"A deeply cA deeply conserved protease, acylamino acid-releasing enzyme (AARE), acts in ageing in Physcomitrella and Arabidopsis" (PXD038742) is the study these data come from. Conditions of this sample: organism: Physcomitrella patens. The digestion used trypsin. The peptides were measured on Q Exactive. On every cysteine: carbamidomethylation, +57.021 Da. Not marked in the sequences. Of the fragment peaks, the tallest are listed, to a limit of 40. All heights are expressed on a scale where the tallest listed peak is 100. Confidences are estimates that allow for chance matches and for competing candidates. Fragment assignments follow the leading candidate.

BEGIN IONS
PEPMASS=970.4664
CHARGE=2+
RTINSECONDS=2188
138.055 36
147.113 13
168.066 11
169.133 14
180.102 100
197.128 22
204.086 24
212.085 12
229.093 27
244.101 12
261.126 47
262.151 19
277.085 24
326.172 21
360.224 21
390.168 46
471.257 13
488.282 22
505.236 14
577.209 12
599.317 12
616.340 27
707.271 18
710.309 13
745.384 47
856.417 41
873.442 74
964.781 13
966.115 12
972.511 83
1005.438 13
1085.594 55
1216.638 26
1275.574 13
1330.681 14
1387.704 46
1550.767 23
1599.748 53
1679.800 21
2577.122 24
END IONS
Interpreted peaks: 147.113 -> y1; 360.224 -> y3; 488.282 -> y4; 616.340 -> y5; 745.384 -> y6; 873.442 -> y7; 972.511 -> y8; 1085.594 -> y9; 1216.638 -> y10; 1330.681 -> y11; 1387.704 -> y12; 1550.767 -> y13; 1679.800 -> y14; 261.126 -> b2; 390.168 -> b3; 471.257 -> y4-NH3; 599.317 -> y5-NH3; 856.417 -> y7-NH3; 197.128 -> b2-CH4SO; 326.172 -> b3-CH4SO; 707.271 -> b6-NH3; 277.085 -> internal M[Oxidation]E
Peptide call: LM[Oxidation]EYGNMLVQEQQNVK
Reliability: very high
Formula: C82H134N22O28S2; Precursor mass error: +0.2 ppm; Matched intensity: 63%; Bond coverage: 13 of 15; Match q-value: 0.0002; Observed mass: 1938.918 Da; Order taken from the database: L1-M2, N14-V15